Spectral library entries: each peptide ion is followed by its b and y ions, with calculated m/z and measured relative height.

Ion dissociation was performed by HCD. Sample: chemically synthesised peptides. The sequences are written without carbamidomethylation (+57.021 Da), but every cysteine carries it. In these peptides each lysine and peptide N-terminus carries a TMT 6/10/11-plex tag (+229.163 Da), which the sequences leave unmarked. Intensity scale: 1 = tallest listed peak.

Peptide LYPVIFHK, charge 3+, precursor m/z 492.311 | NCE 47
257.17 / 0.16 = y2++; 330.71 / 0.01 = y3++; 343.25 / 0.64 = b1; 376.28 / 0.48 = y1; 506.32 / 1.00 = b2
513.33 / 0.22 = y2; 603.37 / 0.10 = b3; 660.40 / 0.07 = y3; 702.44 / 0.15 = b4; 773.49 / 0.01 = y4
815.52 / 0.02 = b5

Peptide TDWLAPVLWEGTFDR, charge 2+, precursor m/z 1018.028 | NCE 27
175.12 / 0.50 = y1; 446.24 / 1.00 = b2; 595.28 / 0.25 = y5; 745.41 / 0.50 = b4; 816.45 / 0.50 = b5
1219.61 / 0.25 = y10

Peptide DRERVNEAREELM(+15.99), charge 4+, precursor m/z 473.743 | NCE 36
166.05 / 0.45 = y1; 251.15 / 0.08 = b2++; 262.82 / 0.06 = b4+++; 279.14 / 0.05 = y2; 315.67 / 0.02 = b3++
333.86 / 0.05 = b6+++; 345.20 / 0.23 = b1; 376.87 / 0.11 = b7+++; 393.72 / 0.03 = b4++; 400.55 / 0.03 = b8+++
452.58 / 0.08 = b9+++; 495.60 / 0.24 = b10+++; 500.28 / 0.03 = b6++; 516.59 / 0.03 = y12+++; 538.61 / 1.00 = b11+++
564.80 / 0.06 = b7++; 576.31 / 0.29 = b12+++; 600.32 / 0.03 = b8++

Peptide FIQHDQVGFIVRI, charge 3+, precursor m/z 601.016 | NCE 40
288.20 / 0.04 = y2; 377.24 / 0.39 = b1; 378.22 / 0.16 = b4++; 387.27 / 0.08 = y3; 435.74 / 0.70 = b5++
490.32 / 0.56 = b2; 499.77 / 0.22 = b6++; 500.36 / 0.07 = y4; 549.30 / 0.04 = b7++; 577.81 / 0.08 = b8++
618.38 / 1.00 = b3; 647.42 / 0.06 = y5; 651.35 / 0.01 = b9++; 704.45 / 0.48 = y6; 755.44 / 0.05 = b4
803.51 / 0.23 = y7; 870.47 / 0.09 = b5; 931.57 / 0.21 = y8; 1046.60 / 0.17 = y9; 1183.66 / 0.04 = y10

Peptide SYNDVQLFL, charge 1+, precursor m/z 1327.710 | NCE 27
317.20 / 0.06 = b1; 480.27 / 0.10 = b2; 594.31 / 0.11 = b3; 709.34 / 0.82 = b4; 808.40 / 0.61 = b5
936.46 / 0.91 = b6; 1049.55 / 1.00 = b7; 1196.61 / 0.70 = b8

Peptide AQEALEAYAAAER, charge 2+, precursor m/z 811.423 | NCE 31
175.12 / 1.00 = y1; 301.21 / 0.92 = b1; 304.16 / 0.11 = y2; 375.20 / 0.11 = y3; 429.27 / 0.50 = b2
446.24 / 0.14 = y4; 517.27 / 0.14 = y5; 558.31 / 0.66 = b3; 629.35 / 0.49 = b4; 680.34 / 0.16 = y6
742.43 / 0.45 = b5; 751.37 / 0.59 = y7; 871.47 / 0.54 = b6; 880.42 / 0.24 = y8; 942.51 / 0.59 = b7
993.50 / 0.20 = y9; 1064.54 / 0.43 = y10; 1105.57 / 0.26 = b8; 1176.61 / 0.22 = b9; 1193.58 / 0.22 = y11
1247.65 / 0.15 = b10; 1318.68 / 0.07 = b11; 1321.64 / 0.23 = y12; 1447.73 / 0.18 = b12

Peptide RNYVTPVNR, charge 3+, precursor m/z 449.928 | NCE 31
175.12 / 0.31 = y1; 193.64 / 0.10 = b1++; 243.15 / 0.19 = y4++; 250.66 / 0.19 = b2++; 289.16 / 0.06 = y2
293.67 / 0.03 = y5++; 332.19 / 0.18 = b3++; 381.73 / 0.18 = b4++; 386.27 / 0.02 = b1; 388.23 / 0.12 = y3
432.25 / 0.65 = b5++; 480.78 / 0.10 = b6++; 485.28 / 1.00 = y4; 500.31 / 0.02 = b2; 530.31 / 0.30 = b7++
586.33 / 0.57 = y5; 587.33 / 0.44 = b8++; 663.38 / 0.05 = b3; 685.40 / 0.13 = y6; 762.45 / 0.05 = b4
848.46 / 0.12 = y7; 863.49 / 0.08 = b5; 962.51 / 0.06 = y8; 1059.61 / 0.01 = b7

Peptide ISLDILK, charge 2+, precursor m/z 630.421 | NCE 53
343.25 / 0.62 = b1; 376.28 / 0.56 = y1; 430.29 / 0.56 = b2; 489.36 / 0.30 = y2; 543.37 / 0.11 = b3
602.44 / 0.13 = y3; 658.40 / 1.00 = b4; 717.47 / 0.04 = y4; 771.48 / 0.05 = b5; 917.59 / 0.02 = y6

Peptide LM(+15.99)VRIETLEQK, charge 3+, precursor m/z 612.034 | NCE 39
252.67 / 0.04 = y2++; 343.25 / 0.42 = b1; 373.23 / 0.09 = b4++; 373.73 / 0.06 = y4++; 376.28 / 1.00 = y1
488.78 / 0.03 = y6++; 490.29 / 0.15 = b2; 494.30 / 0.11 = b6++; 504.33 / 0.78 = y2; 544.82 / 0.04 = b7++
545.32 / 0.03 = y7++; 589.36 / 0.07 = b3; 623.37 / 0.07 = y8++; 633.38 / 0.60 = y3; 665.88 / 0.09 = b9++
672.91 / 0.23 = y9++; 729.91 / 0.06 = b10++; 746.46 / 0.26 = y4; 847.51 / 0.26 = y5; 976.55 / 0.09 = y6
1089.64 / 0.09 = y7

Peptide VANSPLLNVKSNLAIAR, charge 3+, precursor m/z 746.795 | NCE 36
175.12 / 0.64 = y1; 246.16 / 0.14 = y2; 329.24 / 0.64 = b1; 359.24 / 0.09 = y3; 400.28 / 0.32 = b2
430.28 / 0.09 = y4; 514.32 / 0.32 = b3; 543.36 / 0.09 = y5; 551.35 / 0.14 = y8++; 600.88 / 0.18 = y9++
601.35 / 0.64 = b4; 657.40 / 0.09 = y6; 657.91 / 0.27 = y10++; 714.45 / 0.45 = y11++; 744.44 / 0.36 = y7
747.97 / 0.27 = b10++; 791.49 / 0.09 = b11++; 811.49 / 0.55 = b6; 819.52 / 0.68 = y13++; 848.51 / 0.32 = b12++
863.03 / 0.32 = y14++; 905.05 / 0.23 = b13++; 920.05 / 0.36 = y15++; 924.57 / 0.18 = b7; 940.57 / 0.64 = b14++
955.57 / 1.00 = y16++; 997.11 / 0.27 = b15++; 1032.63 / 0.59 = b16++; 1038.61 / 0.18 = b8; 1101.69 / 0.27 = y8
1137.68 / 0.09 = b9; 1200.76 / 0.14 = y9; 1314.81 / 0.32 = y10; 1427.89 / 0.09 = y11; 1638.03 / 0.09 = y13

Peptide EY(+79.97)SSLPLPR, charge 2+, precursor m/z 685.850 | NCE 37
175.12 / 0.33 = y1; 272.17 / 1.00 = y2; 359.21 / 0.14 = b1; 385.26 / 0.03 = y3; 482.31 / 0.35 = y4
595.39 / 0.07 = y5; 602.24 / 0.05 = b2; 682.42 / 0.03 = y6; 689.27 / 0.05 = b3; 769.46 / 0.03 = y7
776.31 / 0.17 = b4; 889.39 / 0.28 = b5; 986.44 / 0.03 = b6; 1012.49 / 0.05 = y8; 1099.53 / 0.16 = b7